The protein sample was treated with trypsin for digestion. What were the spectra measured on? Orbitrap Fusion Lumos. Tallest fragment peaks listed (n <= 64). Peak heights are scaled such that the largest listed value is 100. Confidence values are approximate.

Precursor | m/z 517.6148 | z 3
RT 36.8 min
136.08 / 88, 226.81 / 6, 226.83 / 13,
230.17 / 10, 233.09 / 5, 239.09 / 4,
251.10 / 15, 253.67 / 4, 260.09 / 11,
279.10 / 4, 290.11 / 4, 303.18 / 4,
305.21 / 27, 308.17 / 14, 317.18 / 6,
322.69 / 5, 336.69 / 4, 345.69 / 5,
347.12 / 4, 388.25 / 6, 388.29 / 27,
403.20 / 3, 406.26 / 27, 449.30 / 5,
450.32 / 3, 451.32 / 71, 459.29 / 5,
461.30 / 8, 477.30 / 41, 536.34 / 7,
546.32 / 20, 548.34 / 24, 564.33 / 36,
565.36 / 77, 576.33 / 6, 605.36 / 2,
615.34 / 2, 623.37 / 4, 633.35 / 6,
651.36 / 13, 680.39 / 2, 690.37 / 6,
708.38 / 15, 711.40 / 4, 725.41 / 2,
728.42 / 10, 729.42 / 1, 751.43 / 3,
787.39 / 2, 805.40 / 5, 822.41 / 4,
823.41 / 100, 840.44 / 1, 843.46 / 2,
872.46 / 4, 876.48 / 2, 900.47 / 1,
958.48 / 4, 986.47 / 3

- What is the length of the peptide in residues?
  Length: 9 residues.

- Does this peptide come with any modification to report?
  Yes (a TMTpro tag on the N-terminus and a TMTpro tag on K9).

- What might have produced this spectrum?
  (tmtpro)-TASSGDYNK(tmtpro)
Match probability: 0.99

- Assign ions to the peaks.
  * 823.41 = b6
* 136.08 = imm Y
* 565.36 = y2
* 451.32 = y1
* 477.30 = b2
* 564.33 = b3
* 406.26 = b1
* 305.21 = intact tag
* 548.34 = y2-NH3
* 546.32 = b3-H2O
* 708.38 = b5
* 251.10 = int. DY-CO
* 651.36 = b4
* 260.09 = int. SGD
* 728.42 = y3
* 536.34 = a3
* 633.35 = b4-H2O
* 690.37 = b5-H2O
* 805.40 = b6-H2O
* 449.30 = a2
* 459.29 = b2-H2O
* 623.37 = a4
* 958.48 = a7
* 347.12 = int. SSGD
* 711.40 = y3-NH3
* 279.10 = int. DY
* 986.47 = b7
* 843.46 = y4
* 680.39 = a5
* 900.47 = y5

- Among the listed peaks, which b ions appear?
  b1, b2, b3, b4, b5, b6 and b7.